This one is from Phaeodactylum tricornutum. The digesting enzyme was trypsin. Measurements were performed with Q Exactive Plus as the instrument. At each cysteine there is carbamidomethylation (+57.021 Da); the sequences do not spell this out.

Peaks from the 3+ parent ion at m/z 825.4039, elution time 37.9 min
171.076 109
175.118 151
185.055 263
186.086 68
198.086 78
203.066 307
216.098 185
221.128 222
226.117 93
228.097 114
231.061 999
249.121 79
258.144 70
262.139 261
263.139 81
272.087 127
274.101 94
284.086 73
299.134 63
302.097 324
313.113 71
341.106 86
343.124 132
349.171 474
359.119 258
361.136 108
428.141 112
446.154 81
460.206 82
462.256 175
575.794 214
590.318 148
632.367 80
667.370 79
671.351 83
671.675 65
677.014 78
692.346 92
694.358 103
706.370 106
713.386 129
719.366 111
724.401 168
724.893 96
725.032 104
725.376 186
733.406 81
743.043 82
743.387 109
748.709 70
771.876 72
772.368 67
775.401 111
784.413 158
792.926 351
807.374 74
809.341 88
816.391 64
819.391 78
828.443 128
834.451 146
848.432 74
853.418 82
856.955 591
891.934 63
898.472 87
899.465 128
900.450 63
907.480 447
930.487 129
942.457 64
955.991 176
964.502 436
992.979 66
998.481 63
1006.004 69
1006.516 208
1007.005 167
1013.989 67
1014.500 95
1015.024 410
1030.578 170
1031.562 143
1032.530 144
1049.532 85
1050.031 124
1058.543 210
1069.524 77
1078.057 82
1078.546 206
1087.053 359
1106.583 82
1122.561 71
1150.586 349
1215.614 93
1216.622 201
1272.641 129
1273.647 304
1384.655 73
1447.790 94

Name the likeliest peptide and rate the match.
DDAGSTNTGAHNFRPVTTGLLSDK
Est. probability: 0.99
Alternative assignments: none

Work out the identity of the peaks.
- 262.139: y2
- 349.171: y3
- 462.256: y4
- 632.367: y6
- 733.406: y7
- 834.451: y8
- 1030.578: y10
- 667.370: y12++
- 1447.790: y13
- 724.401: y13++
- 792.926: y14++
- 828.443: y15++
- 856.955: y16++
- 907.480: y17++
- 964.502: y18++
- 1015.024: y19++
- 1058.543: y20++
- 1087.053: y21++
- 725.032: y21+++
- 1122.561: y22++
- 231.061: b2
- 302.097: b3
- 359.119: b4
- 446.154: b5
- 784.413: y14-NH3++
- 898.472: y17-H2O++
- 955.991: y18-NH3++
- 1006.516: y19-NH3++
- 1049.532: y20-H2O++
- 1050.031: y20-NH3++
- 1078.057: y21-H2O++
- 1078.546: y21-NH3++
- 284.086: b3-H2O
- 341.106: b4-H2O
- 428.141: b5-H2O
- 203.066: a2
- 274.101: a3
- 819.391: prec-H2O+++
- 198.086: internal-TN-H2O
- 216.098: internal-TN